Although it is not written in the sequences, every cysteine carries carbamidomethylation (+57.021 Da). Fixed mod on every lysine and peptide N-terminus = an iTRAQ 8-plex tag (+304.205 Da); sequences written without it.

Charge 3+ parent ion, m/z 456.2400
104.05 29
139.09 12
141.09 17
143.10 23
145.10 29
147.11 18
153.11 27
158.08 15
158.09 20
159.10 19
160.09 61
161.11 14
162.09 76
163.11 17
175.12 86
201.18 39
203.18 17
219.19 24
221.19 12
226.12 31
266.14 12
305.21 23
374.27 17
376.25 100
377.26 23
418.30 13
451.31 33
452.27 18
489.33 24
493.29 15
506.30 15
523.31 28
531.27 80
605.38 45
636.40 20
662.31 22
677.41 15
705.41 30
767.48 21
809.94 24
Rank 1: ALTDMPQMR (prob. 99%)
Mods: only the fixed ones | Formula: C50[13C]7H99N16[15N]O17S2 | Theoretical neutral mass: 1365.7051 Da | Intensity explained: 36% | Bonds covered: 5 of 8 | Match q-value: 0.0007 | Source protein: Fibrinogen alpha chain (FGA, P02671) | Location: 250-258 | Taxon: Homo sapiens | Neutral mass: 1365.698 Da | Order not fixed by the main ion series: T3-D4, P6-M8
Peak assignments: 104.05 imm(M); 158.09 y1-NH3; 175.12 y1; 266.14 y4++; 376.25 b1; 489.33 b2; 531.27 y4; 662.31 y5; 677.41 a4; 705.41 b4

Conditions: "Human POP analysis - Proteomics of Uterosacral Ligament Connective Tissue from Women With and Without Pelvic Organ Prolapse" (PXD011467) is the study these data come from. The sample derives from Homo sapiens. Sample details: material: uterosacral ligament connective tissue. The protease used was trypsin. Measured on Q Exactive.